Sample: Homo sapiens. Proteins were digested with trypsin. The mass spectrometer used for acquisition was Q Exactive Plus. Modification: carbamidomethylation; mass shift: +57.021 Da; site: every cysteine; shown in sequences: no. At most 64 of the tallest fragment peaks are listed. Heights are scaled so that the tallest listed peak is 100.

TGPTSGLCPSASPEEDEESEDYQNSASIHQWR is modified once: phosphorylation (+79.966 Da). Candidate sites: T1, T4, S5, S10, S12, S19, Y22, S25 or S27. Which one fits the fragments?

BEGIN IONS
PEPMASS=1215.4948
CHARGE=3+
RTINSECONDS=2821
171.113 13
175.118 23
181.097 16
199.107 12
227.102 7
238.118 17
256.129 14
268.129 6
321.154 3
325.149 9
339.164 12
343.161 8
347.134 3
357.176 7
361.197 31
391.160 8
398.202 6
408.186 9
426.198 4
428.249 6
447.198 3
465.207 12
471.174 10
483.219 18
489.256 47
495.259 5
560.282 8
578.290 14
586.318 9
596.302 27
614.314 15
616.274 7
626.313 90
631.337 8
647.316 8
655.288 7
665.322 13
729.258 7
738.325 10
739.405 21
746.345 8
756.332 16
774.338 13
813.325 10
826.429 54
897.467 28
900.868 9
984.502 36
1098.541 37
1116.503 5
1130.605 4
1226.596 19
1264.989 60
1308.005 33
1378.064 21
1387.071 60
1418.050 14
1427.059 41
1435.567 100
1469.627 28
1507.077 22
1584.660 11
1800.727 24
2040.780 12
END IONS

It is Y22, and not S19, that fits y11 at 1469.627 and y12 at 1584.660. Compatible with y8 at 984.502, y9 at 1098.541 and y10 at 1226.596: Y22. Not compatible: S25. A modification at Y22 accounts for y6 at 826.429, y8 at 984.502 and y9 at 1098.541, whereas one at S27 does not. The modification is placed on Y22, which gives TGPTSGLCPSASPEEDEESEDY(+79.97)QNSASIHQWR.

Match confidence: 85%
Also possible: TGPTSGLCPSASPEEDEES(+79.97)EDYQNSASIHQWR (15%)
Identified fragments, taking the likeliest candidate: internal GL at 171.113 | y1 at 175.118 | internal PT-H2O at 181.097 | internal PT at 199.107 | internal PE at 227.102 | b3-H2O at 238.118 | b3 at 256.129 | b4-H2O at 339.164 | internal GPTS at 343.161 | b4 at 357.176 | y2 at 361.197 | b5-H2O at 426.198 | internal PEED at 471.174 | b6-H2O at 483.219 | y3 at 489.256 | a7 at 586.318 | b7-H2O at 596.302 | b7 at 614.314 | internal PTSGLC at 616.274 | y4 at 626.313 | internal PEEDEE at 729.258 | y5 at 739.405 | a8 at 746.345 | b8-H2O at 756.332 | b8 at 774.338 | y6 at 826.429 | y7 at 897.467 | y14 2+ at 900.868 | y8 at 984.502 | y9 at 1098.541 | b12 at 1116.503 | y10 at 1226.596 | y20 2+ at 1264.989 | y24-H2O 2+ at 1427.059 | y11 at 1469.627 | y25-H2O 2+ at 1507.077 | y12 at 1584.660 | y14 at 1800.727